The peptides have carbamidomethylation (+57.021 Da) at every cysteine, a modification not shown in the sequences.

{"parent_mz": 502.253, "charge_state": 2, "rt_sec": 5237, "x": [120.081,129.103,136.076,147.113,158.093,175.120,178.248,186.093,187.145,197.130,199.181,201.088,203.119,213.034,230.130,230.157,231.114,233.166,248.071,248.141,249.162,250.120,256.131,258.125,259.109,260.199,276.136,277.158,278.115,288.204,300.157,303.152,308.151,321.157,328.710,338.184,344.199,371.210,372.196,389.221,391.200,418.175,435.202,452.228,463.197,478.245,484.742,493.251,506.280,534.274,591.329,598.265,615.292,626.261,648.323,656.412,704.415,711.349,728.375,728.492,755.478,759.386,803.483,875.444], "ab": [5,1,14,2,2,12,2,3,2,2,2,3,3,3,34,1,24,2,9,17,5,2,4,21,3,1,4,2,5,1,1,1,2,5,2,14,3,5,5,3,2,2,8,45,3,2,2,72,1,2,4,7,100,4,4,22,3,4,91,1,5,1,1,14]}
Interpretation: QFLYNYR
Conf.: 99%
Molecular formula: C48H66N12O12; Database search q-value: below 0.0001; Precursor neutral mass: 1002.491 Da
Ions assigned: y1 at 175.120, y2 at 338.184, y3 at 452.228, y4 at 615.292, y4^2 at 308.151, y5 at 728.375, y6 at 875.444, b2 at 276.136, b3 at 389.221, y1-NH3 at 158.093, y2-NH3 at 321.157, y3-NH3 at 435.202, y4-NH3 at 598.265, y5-NH3 at 711.349, b2-H2O at 258.125, b2-NH3 at 259.109, b3-H2O at 371.210, b3-NH3 at 372.196, b4-H2O at 534.274, b5-H2O at 648.323, a2 at 248.141, parent-H2O^2 at 493.251, internal LY-CO at 249.162, internal YN-CO at 250.120, internal LY at 277.158, internal YN at 278.115, internal LYN at 391.200, imm F at 120.081, imm Y at 136.076

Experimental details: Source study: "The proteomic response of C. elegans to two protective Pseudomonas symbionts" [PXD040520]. The sample derives from Caenorhabditis elegans. Cleavage enzyme: trypsin. Precursors were fragmented using HCD; instrument: Orbitrap Fusion Lumos.